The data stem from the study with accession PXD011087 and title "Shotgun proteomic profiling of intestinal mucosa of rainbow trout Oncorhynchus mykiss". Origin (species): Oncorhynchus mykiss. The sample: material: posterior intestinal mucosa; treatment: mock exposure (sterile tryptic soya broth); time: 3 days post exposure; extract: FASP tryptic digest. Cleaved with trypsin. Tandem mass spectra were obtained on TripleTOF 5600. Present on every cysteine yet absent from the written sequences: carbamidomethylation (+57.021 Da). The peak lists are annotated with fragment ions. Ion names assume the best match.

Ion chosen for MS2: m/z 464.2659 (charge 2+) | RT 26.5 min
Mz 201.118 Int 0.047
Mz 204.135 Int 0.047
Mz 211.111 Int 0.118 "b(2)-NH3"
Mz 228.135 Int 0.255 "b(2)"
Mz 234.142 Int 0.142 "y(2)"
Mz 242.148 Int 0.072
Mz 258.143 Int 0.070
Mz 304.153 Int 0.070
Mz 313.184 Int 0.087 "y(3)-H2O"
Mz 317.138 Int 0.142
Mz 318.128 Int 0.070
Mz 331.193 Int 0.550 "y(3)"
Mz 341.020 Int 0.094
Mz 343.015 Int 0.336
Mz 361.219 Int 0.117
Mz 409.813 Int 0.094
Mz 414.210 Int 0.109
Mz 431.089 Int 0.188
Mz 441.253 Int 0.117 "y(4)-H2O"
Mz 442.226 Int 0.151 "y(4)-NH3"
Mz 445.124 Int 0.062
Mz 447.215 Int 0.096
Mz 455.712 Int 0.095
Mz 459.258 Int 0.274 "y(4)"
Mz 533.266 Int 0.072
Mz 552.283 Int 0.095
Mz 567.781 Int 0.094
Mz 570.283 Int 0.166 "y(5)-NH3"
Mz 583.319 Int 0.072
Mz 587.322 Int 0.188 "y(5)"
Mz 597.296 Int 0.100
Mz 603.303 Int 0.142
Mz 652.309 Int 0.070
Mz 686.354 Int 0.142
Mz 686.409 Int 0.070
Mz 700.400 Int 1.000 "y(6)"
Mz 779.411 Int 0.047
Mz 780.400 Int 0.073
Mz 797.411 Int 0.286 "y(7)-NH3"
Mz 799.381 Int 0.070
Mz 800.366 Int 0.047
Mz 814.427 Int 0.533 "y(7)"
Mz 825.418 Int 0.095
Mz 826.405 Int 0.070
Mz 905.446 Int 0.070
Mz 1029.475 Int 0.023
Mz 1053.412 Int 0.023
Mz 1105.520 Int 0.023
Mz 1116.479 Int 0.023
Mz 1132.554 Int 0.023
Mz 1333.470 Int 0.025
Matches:
#1 INLQQPSK	0.99
Molecular formula: C40H70N12O13
Monoisotopic mass: 926.5185 Da
Precursor error: -1.4 ppm
Share of listed intensity explained: 55%
Cleavages seen: 6 of 7
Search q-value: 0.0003
Residues whose order the peaks leave open: S7-K8